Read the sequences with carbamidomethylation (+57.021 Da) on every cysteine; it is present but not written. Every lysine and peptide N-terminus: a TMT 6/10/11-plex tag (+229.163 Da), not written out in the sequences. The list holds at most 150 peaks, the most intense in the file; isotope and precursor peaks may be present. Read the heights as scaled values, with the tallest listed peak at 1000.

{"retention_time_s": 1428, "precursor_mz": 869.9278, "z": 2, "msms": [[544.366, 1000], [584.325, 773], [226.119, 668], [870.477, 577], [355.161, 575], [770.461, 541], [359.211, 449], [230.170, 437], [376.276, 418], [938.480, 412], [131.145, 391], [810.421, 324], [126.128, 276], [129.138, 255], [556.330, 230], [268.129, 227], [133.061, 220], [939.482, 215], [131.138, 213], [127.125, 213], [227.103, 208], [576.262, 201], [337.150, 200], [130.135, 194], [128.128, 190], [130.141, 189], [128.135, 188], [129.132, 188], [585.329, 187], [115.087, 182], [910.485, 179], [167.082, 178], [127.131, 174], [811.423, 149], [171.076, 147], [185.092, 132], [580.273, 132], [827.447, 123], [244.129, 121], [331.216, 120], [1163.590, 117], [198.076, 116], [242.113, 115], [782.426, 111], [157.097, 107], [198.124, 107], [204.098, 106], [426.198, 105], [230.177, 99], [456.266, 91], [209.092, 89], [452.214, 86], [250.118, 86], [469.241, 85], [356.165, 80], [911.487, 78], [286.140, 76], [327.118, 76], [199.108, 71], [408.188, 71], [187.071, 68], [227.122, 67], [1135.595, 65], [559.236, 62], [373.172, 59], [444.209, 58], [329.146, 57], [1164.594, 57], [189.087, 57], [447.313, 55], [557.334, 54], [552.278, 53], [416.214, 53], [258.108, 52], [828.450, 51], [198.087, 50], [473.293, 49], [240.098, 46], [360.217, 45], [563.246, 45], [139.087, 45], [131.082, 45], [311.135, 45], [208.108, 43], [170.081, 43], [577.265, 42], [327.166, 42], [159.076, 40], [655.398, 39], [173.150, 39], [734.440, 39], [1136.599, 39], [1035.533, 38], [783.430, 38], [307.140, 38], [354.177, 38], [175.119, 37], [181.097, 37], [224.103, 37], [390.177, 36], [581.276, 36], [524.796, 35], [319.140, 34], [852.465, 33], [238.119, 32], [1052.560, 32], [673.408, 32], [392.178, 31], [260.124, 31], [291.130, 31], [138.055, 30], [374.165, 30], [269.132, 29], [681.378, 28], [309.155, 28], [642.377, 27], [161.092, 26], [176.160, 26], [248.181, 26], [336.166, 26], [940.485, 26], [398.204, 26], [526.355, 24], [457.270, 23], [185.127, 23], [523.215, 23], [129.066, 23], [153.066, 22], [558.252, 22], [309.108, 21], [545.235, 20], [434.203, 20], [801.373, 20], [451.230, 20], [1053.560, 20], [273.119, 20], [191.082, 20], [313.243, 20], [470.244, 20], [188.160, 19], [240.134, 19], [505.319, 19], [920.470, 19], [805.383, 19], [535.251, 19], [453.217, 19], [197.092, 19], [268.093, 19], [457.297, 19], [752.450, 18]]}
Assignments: [(126.13, "reporter ion"), (127.13, "reporter ion"), (127.13, "reporter ion"), (128.13, "reporter ion"), (128.14, "reporter ion"), (129.13, "reporter ion"), (129.14, "reporter ion"), (130.14, "reporter ion"), (130.14, "reporter ion"), (131.14, "reporter ion"), (131.15, "reporter ion"), (133.06, "y(1)"), (187.07, "y(2)-NH3"), (204.10, "y(2)"), (230.17, "tag ion"), (242.11, "int TSA-H2O"), (260.12, "int TSA"), (268.13, "int PST-H2O"), (269.13, "int PST-H2O M+1"), (273.12, "y(3)-H2O"), (286.14, "int PST"), (291.13, "y(3)"), (331.22, "a(1)"), (337.15, "int QPE-H2O"), (354.18, "int QPQ"), (355.16, "int QPE"), (356.17, "int QPE M+1"), (359.21, "b(1)"), (360.22, "b(1) M+1"), (373.17, "int PSTS"), (374.17, "y(4)-H2O"), (392.18, "y(4)"), (444.21, "int PSTSA"), (451.23, "int QPQP"), (452.21, "int PQPE"), (453.22, "int PQPE M+1"), (456.27, "b(2)"), (457.27, "b(2) M+1"), (556.33, "a(3)"), (557.33, "a(3) M+1"), (558.25, "y(6)-H2O"), (559.24, "y(6)-NH3"), (576.26, "y(6)"), (577.27, "y(6) M+1"), (580.27, "int PQPEQ"), (581.28, "int PQPEQ M+1"), (584.33, "b(3)"), (585.33, "b(3) M+1"), (681.38, "b(4)"), (782.43, "a(5)"), (783.43, "a(5) M+1"), (801.37, "y(8)"), (810.42, "b(5)"), (811.42, "b(5) M+1"), (910.49, "a(6)"), (911.49, "a(6) M+1"), (920.47, "b(6)-H2O"), (938.48, "b(6)"), (939.48, "b(6) M+1"), (940.49, "b(6) M+2"), (1035.53, "b(7)"), (1135.60, "a(8)"), (1136.60, "a(8) M+1"), (1163.59, "b(8)"), (1164.59, "b(8) M+1")]
Rank 1: EPQPEQPQPSTSAN
ID confidence: confident, 99%
PTMs: only the fixed ones | Monoisotopic mass: 1737.8372 Da | Precursor mass error: +2.2 ppm | Share of listed intensity explained: 56% | Bonds covered: 12 of 13 | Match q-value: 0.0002 | Protein's organism: Homo sapiens | Measured neutral mass: 1737.841 Da | Order taken from the database: P9-S10

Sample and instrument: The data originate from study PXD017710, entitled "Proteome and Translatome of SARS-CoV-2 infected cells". Sampled organism(s): Homo sapiens. Sample conditions: run type: fraction series; material: cells; fraction: 1. The enzyme used for digestion was trypsin. Instrument: Q Exactive HF, HCD.